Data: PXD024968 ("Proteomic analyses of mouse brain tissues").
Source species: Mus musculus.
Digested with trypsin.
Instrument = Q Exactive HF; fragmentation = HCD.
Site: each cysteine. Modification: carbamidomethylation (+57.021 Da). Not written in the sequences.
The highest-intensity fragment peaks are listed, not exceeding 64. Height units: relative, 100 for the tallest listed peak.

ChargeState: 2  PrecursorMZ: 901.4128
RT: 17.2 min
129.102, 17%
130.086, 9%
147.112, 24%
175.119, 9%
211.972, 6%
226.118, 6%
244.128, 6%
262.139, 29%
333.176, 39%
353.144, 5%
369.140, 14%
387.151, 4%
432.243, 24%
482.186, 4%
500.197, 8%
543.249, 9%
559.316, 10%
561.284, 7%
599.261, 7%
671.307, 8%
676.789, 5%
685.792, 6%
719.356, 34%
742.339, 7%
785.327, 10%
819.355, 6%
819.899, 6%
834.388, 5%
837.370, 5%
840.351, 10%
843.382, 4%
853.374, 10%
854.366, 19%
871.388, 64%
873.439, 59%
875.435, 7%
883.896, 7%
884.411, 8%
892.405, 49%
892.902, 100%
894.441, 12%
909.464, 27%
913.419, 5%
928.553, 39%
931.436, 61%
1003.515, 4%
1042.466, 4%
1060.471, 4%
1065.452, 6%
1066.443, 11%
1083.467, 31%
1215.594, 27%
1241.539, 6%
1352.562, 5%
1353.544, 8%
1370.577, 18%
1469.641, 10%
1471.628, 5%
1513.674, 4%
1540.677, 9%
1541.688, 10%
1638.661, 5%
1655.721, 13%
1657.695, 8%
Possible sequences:
- QREEQAEPDGTEVADK (confidence 99%)
Precursor error: -0.9 ppm; Intensity explained: 71%; Cleavages seen: 11 of 15; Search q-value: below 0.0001
What each peak is:
| m/z | ion |
|---|---|
| 129.102 | y1-H2O |
| 130.086 | y1-NH3 |
| 147.112 | y1 |
| 244.128 | y2-H2O |
| 262.139 | y2 |
| 333.176 | y3 |
| 369.140 | internal EEQ-H2O |
| 387.151 | internal EEQ |
| 432.243 | y4 |
| 500.197 | internal PDGTE |
| 543.249 | b4 |
| 561.284 | y5 |
| 599.261 | internal PDGTEV |
| 671.307 | b5 |
| 676.789 | b12-H2O++ |
| 685.792 | b12++ |
| 719.356 | y7 |
| 742.339 | b6 |
| 819.355 | b15-H2O++ |
| 834.388 | y8 |
| 853.374 | b7-H2O |
| 854.366 | b7-NH3 |
| 871.388 | b7 |
| 892.405 | p-H2O++ |
| 892.902 | p-NH3++ |
| 913.419 | y9-H2O |
| 931.436 | y9 |
| 1042.466 | y10-H2O |
| 1060.471 | y10 |
| 1065.452 | b9-H2O |
| 1066.443 | b9-NH3 |
| 1083.467 | b9 |
| 1241.539 | b11 |
| 1352.562 | b12-H2O |
| 1353.544 | b12-NH3 |
| 1370.577 | b12 |
| 1469.641 | b13 |
| 1540.677 | b14 |
| 1541.688 | b14 13C |
| 1655.721 | b15 |